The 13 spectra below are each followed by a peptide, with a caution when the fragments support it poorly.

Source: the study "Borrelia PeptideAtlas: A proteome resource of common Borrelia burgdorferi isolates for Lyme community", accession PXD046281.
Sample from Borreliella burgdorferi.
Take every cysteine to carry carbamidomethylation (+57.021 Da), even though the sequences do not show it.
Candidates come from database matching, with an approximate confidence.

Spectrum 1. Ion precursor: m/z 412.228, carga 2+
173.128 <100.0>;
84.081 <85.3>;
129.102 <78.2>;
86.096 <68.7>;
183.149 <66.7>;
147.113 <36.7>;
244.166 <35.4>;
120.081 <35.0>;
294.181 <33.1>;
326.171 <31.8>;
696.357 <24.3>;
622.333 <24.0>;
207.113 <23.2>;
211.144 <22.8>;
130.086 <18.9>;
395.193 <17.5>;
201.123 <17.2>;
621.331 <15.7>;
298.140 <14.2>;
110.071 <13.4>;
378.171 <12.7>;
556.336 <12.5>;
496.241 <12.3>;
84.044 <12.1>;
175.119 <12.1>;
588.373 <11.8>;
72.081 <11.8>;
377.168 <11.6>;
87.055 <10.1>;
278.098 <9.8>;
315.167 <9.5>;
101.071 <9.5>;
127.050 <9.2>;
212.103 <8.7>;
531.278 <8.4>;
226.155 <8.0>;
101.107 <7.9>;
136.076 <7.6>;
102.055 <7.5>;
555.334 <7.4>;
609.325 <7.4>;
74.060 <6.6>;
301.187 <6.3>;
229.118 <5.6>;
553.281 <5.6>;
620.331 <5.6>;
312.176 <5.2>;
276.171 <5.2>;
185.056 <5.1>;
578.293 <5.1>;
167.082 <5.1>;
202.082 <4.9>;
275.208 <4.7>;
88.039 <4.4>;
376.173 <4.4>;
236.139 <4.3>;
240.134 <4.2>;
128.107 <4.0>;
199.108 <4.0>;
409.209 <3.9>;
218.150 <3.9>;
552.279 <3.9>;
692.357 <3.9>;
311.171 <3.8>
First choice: TIISN(deam)FK
Conf.: 0.90
Peak labels: {"immonium K-NH3": 84.081, "y1-H2O": 129.102, "immonium L/I": 86.096, "y1": 147.113, "immonium F": 120.081, "y2": 294.181, "y1-NH3": 130.086, "y4": 496.241, "immonium K": 101.107, "y5": 609.325, "a1": 74.060, "y2-H2O": 276.171, "y3": 409.209}

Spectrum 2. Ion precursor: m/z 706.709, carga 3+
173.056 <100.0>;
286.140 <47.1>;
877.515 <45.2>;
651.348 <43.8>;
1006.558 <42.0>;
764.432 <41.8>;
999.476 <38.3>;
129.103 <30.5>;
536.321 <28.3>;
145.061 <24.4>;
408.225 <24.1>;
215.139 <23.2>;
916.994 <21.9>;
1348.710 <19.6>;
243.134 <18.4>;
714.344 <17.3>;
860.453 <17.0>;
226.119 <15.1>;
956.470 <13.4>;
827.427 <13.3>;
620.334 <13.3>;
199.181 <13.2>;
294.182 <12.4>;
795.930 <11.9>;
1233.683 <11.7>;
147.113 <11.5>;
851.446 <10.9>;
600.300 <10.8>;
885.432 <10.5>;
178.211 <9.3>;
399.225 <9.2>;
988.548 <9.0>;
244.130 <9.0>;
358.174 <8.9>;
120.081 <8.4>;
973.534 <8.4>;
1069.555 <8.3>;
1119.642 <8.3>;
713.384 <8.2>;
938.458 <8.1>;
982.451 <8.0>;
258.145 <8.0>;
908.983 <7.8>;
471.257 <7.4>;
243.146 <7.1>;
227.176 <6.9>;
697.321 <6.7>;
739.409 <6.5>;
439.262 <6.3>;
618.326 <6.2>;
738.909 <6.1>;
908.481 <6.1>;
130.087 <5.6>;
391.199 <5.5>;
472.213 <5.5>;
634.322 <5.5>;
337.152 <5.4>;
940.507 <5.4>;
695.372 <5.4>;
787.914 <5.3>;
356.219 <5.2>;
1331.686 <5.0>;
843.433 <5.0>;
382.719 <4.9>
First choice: (ac)-EILENKDNIELIDKNFK as its M+1 isotope
Conf.: 0.90
Peak labels: {"y7": 877.515, "y5": 651.348, "y8": 1006.558, "y6": 764.432, "y1-H2O": 129.103, "y4": 536.321, "y3": 408.225, "int LE-CO": 215.139, "y15(2+)": 916.994, "y11": 1348.710, "int LE": 243.134, "y14(2+)": 860.453, "int IL-CO": 199.181, "y2": 294.182, "y13(2+)": 795.930, "y10": 1233.683, "y1": 147.113, "y14-H2O(2+)": 851.446, "y8-H2O": 988.548, "int KD": 244.130, "int NKD": 358.174, "immonium F": 120.081, "y16(2+)": 973.534, "y9": 1119.642, "y15-NH3(2+) isotope": 908.983, "int KDNI": 471.257, "int NK": 243.146, "int IL": 227.176, "y12(2+) isotope": 739.409, "y7(2+)": 439.262, "y12(2+)": 738.909, "y15-NH3(2+)": 908.481, "y1-NH3": 130.087, "y3-NH3": 391.199, "int NKDN": 472.213, "y5-NH3": 634.322, "int ILE": 356.219, "y11-NH3": 1331.686, "y6(2+)": 382.719}

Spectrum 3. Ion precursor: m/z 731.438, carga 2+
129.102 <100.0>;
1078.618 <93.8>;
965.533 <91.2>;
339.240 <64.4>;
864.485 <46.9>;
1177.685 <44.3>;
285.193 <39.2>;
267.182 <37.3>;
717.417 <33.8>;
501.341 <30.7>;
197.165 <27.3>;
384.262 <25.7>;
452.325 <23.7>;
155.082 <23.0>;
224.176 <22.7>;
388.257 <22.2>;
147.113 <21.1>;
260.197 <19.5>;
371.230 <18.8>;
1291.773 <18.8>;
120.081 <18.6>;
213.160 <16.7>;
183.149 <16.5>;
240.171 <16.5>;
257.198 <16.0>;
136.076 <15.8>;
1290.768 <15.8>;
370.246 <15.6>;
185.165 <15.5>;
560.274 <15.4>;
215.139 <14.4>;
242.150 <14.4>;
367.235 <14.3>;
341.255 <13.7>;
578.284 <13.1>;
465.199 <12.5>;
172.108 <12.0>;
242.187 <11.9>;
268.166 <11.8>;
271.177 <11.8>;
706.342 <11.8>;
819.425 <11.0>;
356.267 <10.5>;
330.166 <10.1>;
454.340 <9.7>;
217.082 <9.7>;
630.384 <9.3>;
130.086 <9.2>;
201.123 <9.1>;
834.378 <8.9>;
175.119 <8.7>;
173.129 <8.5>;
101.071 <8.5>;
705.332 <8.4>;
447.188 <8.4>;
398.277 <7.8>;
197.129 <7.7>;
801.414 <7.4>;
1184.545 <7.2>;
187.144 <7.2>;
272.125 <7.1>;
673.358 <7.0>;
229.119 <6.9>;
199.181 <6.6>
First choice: unknown

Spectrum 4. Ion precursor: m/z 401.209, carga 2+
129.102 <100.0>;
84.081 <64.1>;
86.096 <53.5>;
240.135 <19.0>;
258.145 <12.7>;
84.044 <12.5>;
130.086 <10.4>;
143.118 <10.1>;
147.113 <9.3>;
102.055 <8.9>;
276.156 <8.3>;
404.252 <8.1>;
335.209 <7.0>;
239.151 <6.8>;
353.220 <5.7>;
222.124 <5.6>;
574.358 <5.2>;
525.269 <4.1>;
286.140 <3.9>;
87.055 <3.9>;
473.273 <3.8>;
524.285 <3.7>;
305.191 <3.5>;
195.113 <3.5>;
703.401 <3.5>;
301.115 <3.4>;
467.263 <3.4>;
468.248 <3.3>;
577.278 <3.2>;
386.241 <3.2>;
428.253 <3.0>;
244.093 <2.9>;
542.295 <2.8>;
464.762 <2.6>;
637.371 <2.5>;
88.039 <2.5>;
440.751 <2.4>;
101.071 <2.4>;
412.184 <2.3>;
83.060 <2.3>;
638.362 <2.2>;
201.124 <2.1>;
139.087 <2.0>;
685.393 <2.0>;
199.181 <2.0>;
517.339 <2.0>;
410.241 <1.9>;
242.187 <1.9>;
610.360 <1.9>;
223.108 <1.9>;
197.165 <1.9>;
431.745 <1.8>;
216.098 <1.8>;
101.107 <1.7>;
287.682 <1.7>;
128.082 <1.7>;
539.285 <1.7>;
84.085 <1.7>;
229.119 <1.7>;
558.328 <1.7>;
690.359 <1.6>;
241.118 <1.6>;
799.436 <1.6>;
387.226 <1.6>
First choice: no reliable match

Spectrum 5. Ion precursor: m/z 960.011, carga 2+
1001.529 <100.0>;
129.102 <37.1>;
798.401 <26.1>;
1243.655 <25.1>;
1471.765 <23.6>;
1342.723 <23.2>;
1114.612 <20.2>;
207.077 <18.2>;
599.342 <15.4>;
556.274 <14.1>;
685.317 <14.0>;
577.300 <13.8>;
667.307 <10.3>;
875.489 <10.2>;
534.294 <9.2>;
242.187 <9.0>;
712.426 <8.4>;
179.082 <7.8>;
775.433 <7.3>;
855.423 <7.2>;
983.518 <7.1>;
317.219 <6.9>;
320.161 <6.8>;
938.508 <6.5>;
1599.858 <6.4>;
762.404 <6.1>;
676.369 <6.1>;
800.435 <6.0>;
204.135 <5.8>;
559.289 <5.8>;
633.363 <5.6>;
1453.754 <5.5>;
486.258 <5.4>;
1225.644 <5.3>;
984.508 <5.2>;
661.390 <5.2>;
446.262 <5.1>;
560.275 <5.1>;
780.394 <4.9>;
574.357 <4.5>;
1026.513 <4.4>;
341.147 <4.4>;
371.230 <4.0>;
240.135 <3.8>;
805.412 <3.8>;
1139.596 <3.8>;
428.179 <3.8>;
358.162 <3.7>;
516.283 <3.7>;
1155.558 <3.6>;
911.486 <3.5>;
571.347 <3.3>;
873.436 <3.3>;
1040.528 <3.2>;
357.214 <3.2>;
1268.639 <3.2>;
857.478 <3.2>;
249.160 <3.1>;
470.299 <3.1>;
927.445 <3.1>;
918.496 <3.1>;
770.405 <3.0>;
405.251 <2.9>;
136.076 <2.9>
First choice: (ac)-YLKEVEIPENSKEIGK as its M+1 isotope
Conf.: 0.99
Peak labels: {"y9": 1001.529, "y1-H2O": 129.102, "y11": 1243.655, "y13": 1471.765, "y12": 1342.723, "y10": 1114.612, "int PENSK": 556.274, "int PENSKE": 685.317, "int LK": 242.187, "y7": 775.433, "y9-H2O": 983.518, "y3": 317.219, "y14": 1599.858, "y14(2+)": 800.435, "y2": 204.135, "y13-H2O": 1453.754, "int KEVE": 486.258, "y11-H2O": 1225.644, "y9-NH3": 984.508, "y6": 661.390, "y4": 446.262, "y5": 574.357, "int PEN": 341.147, "int LKE": 371.230, "int PENS": 428.179, "int EVE": 358.162, "int KEV": 357.214, "int LKEV": 470.299, "immonium Y": 136.076}

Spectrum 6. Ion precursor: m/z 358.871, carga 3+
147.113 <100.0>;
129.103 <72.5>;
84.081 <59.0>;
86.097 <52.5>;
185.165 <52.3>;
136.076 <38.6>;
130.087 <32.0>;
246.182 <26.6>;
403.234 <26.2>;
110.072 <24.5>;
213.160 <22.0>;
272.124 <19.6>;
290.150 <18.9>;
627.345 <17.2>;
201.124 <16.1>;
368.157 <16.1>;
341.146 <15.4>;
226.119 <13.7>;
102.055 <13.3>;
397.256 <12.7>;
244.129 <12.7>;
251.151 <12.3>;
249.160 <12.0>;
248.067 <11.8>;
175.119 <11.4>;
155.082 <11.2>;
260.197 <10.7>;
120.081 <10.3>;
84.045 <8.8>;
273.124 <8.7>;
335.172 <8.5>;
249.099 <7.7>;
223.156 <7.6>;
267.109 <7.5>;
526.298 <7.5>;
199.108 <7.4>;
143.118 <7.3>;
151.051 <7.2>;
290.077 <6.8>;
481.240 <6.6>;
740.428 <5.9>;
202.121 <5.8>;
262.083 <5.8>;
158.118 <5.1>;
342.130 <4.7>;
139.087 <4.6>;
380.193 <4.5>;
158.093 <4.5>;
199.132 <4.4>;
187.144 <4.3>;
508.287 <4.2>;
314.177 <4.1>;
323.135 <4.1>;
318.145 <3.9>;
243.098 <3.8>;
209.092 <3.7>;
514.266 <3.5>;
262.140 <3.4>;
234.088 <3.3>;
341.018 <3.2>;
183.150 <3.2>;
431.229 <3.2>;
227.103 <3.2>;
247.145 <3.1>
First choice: unknown

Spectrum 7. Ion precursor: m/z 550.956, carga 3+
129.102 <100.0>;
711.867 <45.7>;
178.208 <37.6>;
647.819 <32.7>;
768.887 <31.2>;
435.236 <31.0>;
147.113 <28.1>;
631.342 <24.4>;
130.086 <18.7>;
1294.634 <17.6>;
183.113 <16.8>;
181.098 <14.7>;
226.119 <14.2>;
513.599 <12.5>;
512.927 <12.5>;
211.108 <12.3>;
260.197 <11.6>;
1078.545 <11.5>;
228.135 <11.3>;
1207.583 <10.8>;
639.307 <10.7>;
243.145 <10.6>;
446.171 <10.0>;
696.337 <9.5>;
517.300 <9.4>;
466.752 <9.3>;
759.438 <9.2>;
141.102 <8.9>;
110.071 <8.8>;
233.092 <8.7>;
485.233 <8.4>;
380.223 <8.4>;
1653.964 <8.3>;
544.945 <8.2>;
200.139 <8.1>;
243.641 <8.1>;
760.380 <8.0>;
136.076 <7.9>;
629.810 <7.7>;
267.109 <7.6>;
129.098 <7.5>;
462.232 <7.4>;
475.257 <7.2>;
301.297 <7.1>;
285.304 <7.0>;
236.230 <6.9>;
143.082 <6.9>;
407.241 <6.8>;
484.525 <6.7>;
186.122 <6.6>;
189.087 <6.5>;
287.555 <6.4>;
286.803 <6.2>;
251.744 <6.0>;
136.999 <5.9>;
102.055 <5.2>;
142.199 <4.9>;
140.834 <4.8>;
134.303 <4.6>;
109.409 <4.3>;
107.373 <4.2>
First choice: no reliable match

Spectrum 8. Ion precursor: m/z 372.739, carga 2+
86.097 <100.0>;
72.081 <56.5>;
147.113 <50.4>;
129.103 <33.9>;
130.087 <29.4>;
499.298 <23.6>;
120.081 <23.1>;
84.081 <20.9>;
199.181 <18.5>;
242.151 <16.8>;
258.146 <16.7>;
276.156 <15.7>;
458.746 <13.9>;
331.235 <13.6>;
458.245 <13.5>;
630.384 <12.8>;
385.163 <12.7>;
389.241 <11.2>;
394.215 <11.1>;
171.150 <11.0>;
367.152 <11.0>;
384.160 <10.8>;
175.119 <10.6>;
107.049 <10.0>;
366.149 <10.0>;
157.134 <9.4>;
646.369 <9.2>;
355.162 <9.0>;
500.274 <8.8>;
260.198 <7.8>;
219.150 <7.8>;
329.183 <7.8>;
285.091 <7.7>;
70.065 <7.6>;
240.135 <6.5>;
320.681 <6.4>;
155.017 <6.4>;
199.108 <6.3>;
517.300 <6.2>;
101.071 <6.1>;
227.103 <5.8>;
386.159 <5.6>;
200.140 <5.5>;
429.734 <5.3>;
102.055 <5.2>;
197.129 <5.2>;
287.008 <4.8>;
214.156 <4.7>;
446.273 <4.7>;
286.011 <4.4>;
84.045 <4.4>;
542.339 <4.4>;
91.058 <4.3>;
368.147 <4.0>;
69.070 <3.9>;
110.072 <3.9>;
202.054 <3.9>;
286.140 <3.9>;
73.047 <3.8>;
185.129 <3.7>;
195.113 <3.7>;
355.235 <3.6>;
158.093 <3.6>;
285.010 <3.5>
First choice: LIAN(deam)ALK as its M+1 isotope
Conf.: 0.99
Peak labels: {"immonium L/I": 86.097, "y1": 147.113, "y1-H2O": 129.103, "y1-NH3": 130.087, "immonium K-NH3": 84.081, "a2": 199.181, "y3": 331.235, "y6": 630.384, "y5-NH3": 500.274, "y2": 260.198, "y5": 517.300}

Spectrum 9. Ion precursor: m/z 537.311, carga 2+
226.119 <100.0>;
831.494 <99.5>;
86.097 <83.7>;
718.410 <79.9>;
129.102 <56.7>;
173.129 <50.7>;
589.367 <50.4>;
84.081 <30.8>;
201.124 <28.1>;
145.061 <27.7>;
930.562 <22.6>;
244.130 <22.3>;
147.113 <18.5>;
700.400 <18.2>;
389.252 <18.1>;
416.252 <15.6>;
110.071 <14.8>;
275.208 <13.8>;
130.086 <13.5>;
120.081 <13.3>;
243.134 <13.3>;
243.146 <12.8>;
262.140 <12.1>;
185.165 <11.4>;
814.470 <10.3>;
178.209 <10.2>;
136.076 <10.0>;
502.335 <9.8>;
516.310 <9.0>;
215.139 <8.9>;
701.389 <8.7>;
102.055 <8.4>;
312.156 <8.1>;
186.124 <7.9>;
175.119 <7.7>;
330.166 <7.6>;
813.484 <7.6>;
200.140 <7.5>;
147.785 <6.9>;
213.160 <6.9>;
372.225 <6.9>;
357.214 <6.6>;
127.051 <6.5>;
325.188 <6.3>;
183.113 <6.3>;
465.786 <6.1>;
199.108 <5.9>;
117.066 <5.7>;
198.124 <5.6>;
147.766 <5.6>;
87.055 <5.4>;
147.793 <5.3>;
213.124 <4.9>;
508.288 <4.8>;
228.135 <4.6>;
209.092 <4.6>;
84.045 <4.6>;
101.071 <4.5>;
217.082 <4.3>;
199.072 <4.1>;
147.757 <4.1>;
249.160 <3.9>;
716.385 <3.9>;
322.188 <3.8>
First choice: (ac)-TVLESLNKK
Conf.: 0.99
Peak labels: {"y7": 831.494, "immonium L/I": 86.097, "y6": 718.410, "y1-H2O": 129.102, "int SL-CO": 173.129, "y5": 589.367, "immonium K-NH3": 84.081, "int SL": 201.124, "y8": 930.562, "y1": 147.113, "y6-H2O": 700.400, "y3": 389.252, "y7(2+)": 416.252, "y2": 275.208, "y1-NH3": 130.086, "b2": 243.134, "int NK": 243.146, "int VL-CO": 185.165, "y7-NH3": 814.470, "y4": 502.335, "a2": 215.139, "y6-NH3": 701.389, "immonium E": 102.055, "int LES-H2O": 312.156, "int LES": 330.166, "y7-H2O": 813.484, "int LN-CO": 200.140, "int VL": 213.160, "y3-NH3": 372.225, "int SL-H2O": 183.113, "y8(2+)": 465.786, "immonium N": 87.055, "int LN": 228.135, "immonium E-H2O": 84.045, "int ES": 217.082, "int ES-H2O": 199.072}

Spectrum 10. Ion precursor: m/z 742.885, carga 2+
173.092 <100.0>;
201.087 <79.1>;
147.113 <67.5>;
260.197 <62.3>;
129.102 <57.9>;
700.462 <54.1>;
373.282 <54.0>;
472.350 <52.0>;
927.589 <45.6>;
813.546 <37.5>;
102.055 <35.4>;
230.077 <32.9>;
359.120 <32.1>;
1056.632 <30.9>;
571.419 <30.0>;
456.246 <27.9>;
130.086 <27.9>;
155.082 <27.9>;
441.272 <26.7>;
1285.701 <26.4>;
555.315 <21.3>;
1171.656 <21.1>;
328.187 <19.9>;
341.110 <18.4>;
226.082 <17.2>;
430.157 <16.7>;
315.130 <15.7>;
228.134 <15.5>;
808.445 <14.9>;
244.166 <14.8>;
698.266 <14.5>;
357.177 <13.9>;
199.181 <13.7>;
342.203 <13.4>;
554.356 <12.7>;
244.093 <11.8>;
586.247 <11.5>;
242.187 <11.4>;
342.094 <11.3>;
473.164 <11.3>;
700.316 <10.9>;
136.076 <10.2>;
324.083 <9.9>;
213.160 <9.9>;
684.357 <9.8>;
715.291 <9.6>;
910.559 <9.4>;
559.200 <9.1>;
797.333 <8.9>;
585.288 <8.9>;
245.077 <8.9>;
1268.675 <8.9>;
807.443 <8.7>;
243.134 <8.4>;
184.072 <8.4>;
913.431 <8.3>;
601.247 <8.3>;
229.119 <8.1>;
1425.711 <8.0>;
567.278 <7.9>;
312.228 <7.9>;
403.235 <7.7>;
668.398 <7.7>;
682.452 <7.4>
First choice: (ac)-HY(ph)FKSIN(deam)IVLK
Conf.: 0.90
Peak labels: {"y1": 147.113, "y2": 260.197, "y1-H2O": 129.102, "y6": 700.462, "y4": 472.350, "y1-NH3": 130.086, "int IN(deam)IV": 441.272, "int N(deam)IV": 328.187, "b4": 698.266, "int IN(deam)I": 342.203, "y2-H2O": 242.187, "immonium Y": 136.076}

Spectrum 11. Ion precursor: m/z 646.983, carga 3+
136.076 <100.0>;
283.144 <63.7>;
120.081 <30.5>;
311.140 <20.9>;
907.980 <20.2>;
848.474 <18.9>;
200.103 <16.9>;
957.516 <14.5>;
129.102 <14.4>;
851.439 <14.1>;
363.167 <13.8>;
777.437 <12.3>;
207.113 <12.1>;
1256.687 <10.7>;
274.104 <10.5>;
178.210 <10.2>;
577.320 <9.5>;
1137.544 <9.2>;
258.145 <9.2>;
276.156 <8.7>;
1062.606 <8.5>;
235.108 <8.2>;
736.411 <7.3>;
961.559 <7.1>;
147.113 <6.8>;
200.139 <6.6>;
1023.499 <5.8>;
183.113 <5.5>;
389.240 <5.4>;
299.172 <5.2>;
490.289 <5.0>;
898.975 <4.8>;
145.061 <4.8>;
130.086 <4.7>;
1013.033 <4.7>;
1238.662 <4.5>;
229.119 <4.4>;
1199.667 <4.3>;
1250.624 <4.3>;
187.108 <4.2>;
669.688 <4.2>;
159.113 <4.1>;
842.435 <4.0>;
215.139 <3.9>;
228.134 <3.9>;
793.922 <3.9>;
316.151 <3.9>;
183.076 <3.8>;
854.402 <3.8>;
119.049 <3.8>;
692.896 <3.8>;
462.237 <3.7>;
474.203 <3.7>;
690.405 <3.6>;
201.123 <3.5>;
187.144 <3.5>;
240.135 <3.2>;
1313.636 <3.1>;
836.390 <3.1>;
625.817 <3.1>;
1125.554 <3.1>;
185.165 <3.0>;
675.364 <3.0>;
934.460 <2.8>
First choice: (ac)-IDDS(ph)KGHTIASISTIEK as its M+2 isotope
Conf.: 0.98
Peak labels: {"y8": 848.474, "y1-H2O": 129.102, "y7": 777.437, "y12": 1256.687, "y5": 577.320, "y2-H2O": 258.145, "y2": 276.156, "y10": 1062.606, "y9": 961.559, "y1": 147.113, "y3": 389.240, "y4": 490.289, "y1-NH3": 130.086, "y11": 1199.667, "y16-H3PO4(2+)": 842.435, "y13(2+)": 692.896, "y6": 690.405}

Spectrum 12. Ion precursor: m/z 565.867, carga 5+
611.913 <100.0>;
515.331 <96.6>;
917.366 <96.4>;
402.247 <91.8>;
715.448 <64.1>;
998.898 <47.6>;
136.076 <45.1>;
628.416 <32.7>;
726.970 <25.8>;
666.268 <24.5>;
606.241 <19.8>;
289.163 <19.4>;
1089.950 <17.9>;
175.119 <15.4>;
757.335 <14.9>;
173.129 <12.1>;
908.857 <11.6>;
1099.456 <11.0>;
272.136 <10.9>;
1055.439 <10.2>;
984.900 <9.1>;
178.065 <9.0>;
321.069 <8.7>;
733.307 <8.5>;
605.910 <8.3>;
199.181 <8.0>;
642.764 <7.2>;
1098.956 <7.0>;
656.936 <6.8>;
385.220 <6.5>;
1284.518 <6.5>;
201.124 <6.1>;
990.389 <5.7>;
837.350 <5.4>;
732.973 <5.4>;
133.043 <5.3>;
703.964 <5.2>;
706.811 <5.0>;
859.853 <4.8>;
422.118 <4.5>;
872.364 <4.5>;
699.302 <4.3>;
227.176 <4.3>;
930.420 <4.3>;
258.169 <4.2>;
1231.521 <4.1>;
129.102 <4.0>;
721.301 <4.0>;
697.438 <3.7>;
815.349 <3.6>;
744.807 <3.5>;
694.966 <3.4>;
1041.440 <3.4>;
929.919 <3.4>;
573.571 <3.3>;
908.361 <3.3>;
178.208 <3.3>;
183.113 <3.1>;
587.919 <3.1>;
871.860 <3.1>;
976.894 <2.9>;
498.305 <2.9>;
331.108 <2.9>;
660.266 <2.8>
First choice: unidentified

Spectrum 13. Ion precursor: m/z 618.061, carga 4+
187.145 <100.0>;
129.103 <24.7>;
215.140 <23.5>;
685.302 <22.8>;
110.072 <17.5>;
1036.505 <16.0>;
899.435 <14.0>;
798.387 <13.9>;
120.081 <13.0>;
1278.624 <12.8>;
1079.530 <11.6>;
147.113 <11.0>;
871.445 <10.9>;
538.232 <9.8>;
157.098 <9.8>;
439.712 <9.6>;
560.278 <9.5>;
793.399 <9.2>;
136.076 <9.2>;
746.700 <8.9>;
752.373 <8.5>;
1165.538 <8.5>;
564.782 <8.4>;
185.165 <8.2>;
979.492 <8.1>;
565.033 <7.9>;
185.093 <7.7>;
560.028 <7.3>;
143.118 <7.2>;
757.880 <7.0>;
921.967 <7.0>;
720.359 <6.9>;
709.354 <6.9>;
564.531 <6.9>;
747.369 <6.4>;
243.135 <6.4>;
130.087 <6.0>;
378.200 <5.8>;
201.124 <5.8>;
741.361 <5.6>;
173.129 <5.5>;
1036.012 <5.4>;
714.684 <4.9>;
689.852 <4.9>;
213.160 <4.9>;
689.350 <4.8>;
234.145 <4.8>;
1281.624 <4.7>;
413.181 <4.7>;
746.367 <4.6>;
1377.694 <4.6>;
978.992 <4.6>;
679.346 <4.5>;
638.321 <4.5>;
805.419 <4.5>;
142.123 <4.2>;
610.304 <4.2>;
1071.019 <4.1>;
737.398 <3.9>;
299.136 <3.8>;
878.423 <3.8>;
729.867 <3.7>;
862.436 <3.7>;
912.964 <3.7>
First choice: TIPSNNTGVAHVLEHTIFCGSSK
Conf.: 0.99
Peak labels: {"a2": 187.145, "y1-H2O": 129.103, "b2": 215.140, "y6": 685.302, "immonium H": 110.072, "y8": 899.435, "y7": 798.387, "immonium F": 120.081, "y11": 1278.624, "y20(2+)": 1079.530, "y1": 147.113, "y16(2+)": 871.445, "y5": 538.232, "int GV": 157.098, "y14(2+)": 793.399, "y21(3+)": 752.373, "y10": 1165.538, "y21(4+) isotope": 564.782, "int VL-CO": 185.165, "y18(2+) isotope": 979.492, "y21(4+) 2nd isotope": 565.033, "int PS": 185.093, "y13(2+)": 757.880, "y17(2+)": 921.967, "y21(4+)": 564.531, "int LE": 243.135, "y1-NH3": 130.087, "y4": 378.200, "y19(2+)": 1036.012, "y12(2+) isotope": 689.852, "int VL": 213.160, "y12(2+)": 689.350, "y2": 234.145, "int PSNN": 413.181, "y12": 1377.694, "y18(2+)": 978.992, "y20-NH3(2+)": 1071.019, "int PSN": 299.136, "y16-H2O(2+)": 862.436, "y17-H2O(2+)": 912.964}